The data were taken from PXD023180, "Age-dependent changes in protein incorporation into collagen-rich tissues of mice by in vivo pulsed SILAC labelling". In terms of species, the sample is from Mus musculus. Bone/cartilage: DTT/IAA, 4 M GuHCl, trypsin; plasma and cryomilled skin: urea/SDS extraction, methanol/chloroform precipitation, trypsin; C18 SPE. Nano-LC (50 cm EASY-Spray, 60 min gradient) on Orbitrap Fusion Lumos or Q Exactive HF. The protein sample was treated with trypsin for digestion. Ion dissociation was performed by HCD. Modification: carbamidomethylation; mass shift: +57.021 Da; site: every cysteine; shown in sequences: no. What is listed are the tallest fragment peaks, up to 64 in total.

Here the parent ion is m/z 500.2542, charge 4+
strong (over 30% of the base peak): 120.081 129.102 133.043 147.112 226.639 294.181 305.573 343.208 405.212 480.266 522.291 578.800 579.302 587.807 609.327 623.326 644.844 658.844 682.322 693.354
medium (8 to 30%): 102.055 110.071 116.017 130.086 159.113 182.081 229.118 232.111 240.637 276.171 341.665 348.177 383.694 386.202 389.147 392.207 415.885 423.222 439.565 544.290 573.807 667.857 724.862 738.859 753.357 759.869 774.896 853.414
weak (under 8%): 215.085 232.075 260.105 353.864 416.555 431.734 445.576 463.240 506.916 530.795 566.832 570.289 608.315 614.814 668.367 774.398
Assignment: SVRHPERPGASAACVEFK 99%
PTMs: only the fixed ones | Chemical formula: C85H136N28O26S | Theoretical neutral mass: 1996.9901 Da | Mass error: -1.2 ppm | Matched intensity: 71% | Backbone bonds with an ion: 11 of 17 | Neutral mass: 1996.988 Da
Fragment assignments: 102.055: immonium E, 110.071: immonium H, 120.081: immonium F, 129.102: y1-H2O, 130.086: y1-NH3, 133.043: immonium C(cam), 147.112: y1, 159.113: a2, 229.118: int. VE, 232.075: int. AC, 232.111: int. CV-CO, 240.637: b4^2+, 260.105: int. CV, 276.171: y2-H2O, 294.181: y2, 341.665: y5^2+, 343.208: b3, 389.147: int. CVE, 392.207: b11^3+, 405.212: y3-H2O, 415.885: b12^3+, 423.222: y3, 431.734: b7^2+, 439.565: b13^3+, 463.240: b4-NH3, 480.266: b4, 506.916: y14^3+, 522.291: y4, 544.290: b10^2+, 578.800: b11-H2O^2+, 579.302: b11-H2O^2+ isotope, 587.807: b11^2+, 608.315: int. PERPGA, 614.814: b12-NH3^2+, 623.326: b12^2+, 658.844: b13^2+, 682.322: y5, 738.859: b14^2+, 753.357: y6, 759.869: y14^2+